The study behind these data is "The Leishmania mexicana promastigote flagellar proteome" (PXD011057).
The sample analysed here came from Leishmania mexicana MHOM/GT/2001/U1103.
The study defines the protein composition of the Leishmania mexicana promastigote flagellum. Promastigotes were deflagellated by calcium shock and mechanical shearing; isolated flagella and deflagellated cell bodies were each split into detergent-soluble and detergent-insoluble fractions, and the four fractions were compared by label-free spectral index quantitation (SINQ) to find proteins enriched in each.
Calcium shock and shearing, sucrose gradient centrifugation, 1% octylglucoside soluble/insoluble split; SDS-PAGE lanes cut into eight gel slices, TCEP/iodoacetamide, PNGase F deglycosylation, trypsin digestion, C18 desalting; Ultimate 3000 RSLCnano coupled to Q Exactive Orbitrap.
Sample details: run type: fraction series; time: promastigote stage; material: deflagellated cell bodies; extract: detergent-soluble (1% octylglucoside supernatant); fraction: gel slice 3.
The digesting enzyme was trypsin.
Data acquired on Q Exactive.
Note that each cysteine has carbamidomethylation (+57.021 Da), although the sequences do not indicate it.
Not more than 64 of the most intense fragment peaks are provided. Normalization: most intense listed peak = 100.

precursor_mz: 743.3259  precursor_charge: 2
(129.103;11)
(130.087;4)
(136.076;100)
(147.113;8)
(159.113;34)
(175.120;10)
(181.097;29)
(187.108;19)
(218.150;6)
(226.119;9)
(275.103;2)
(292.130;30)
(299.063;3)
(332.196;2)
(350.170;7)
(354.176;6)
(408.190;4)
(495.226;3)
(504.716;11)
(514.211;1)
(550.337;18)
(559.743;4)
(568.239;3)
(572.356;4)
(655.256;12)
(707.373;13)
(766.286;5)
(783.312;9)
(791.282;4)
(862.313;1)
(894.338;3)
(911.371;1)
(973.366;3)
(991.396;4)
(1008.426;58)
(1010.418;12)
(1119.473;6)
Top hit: SVYQPQQCM[Dioxidation]NAK
Assignment confidence: 0.90
Calculated mass: 1484.6388 Da; Precursor error: -1.0 ppm; Bond coverage: 10 of 11; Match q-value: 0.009; Protein match: HpcH/HpaI aldolase/citrate lyase domain-containing protein (LMXM_25_2010, E9AXT3); Taxon: Leishmania mexicana
Annotation: y1-H2O 129.103; y1-NH3 130.087; Y immonium 136.076; y1 147.113; a2 159.113; b2 187.108; y2 218.150; QP internal 226.119; YQ internal 292.130; y3 332.196; b3 350.170; QPQ internal 354.176; y4 495.226; y8++ 504.716; PQQC internal 514.211; y5 655.256; y6-NH3 766.286; y6 783.312; PQQCM[Dioxidation]N internal 791.282; y7-NH3 894.338; y7 911.371; y8-NH3 991.396; y8 1008.426